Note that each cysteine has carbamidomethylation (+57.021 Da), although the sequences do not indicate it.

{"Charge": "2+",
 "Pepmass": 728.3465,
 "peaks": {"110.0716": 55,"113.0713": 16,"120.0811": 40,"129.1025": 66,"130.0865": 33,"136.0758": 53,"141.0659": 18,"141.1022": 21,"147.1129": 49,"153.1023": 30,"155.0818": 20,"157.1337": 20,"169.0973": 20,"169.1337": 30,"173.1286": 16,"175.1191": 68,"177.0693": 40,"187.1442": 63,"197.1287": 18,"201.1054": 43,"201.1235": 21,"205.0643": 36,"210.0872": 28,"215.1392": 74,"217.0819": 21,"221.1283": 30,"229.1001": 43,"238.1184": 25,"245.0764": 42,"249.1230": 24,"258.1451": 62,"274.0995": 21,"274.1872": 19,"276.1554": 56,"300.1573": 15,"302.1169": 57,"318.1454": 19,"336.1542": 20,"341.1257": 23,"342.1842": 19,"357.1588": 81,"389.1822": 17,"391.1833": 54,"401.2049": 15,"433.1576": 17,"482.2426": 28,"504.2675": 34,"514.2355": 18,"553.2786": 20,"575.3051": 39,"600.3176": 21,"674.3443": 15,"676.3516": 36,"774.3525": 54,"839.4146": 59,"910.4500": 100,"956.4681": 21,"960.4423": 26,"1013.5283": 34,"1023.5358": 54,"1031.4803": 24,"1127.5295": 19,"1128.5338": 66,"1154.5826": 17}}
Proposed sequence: M(+15.99)GPMLAYTALDEK (confidence 0.99)
Modified residues: oxidation on M1
Calculated monoisotopic mass: 1454.6785 Da
Bonds covered: 11 of 12
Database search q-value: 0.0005
Annotation:
ion	m/z
y(1)-H2O	129.1025
y(1)-NH3	130.0865
Y immonium	136.0758
b(2)-CH4SO	141.0659
y(1)	147.1129
a(2)	177.0693
b(2)	205.0643
b(3)-CH4SO	238.1184
y(2)-H2O	258.1451
y(2)	276.1554
int ALD	300.1573
b(3)	302.1169
int AYT-H2O	318.1454
int AYT	336.1542
int PML	342.1842
y(3)	391.1833
int TALD	401.2049
b(4)	433.1576
b(5)-CH4SO	482.2426
y(4)	504.2675
b(6)-CH4SO	553.2786
y(5)	575.3051
y(6)	676.3516
y(7)	839.4146
y(8)	910.4500
y(9)	1023.5358
y(10)	1154.5826

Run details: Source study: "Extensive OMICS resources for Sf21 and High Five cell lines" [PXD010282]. The study covers Spodoptera frugiperda and Trichoplusia ni. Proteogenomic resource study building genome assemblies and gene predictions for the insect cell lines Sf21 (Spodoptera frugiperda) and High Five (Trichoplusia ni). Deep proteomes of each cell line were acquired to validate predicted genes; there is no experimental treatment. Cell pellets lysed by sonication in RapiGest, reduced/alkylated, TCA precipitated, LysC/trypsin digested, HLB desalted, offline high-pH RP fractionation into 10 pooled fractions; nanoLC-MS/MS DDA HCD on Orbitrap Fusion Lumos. Recorded for this sample: strain: Sf21; material: cells; extract: tryptic peptides, high pH reversed-phase prefractionated; method: MaxQuant Andromeda peak list, HCD FTMS. The protein sample was treated with trypsin for digestion. Charge deconvolution was applied to those fragments whose charge was readable.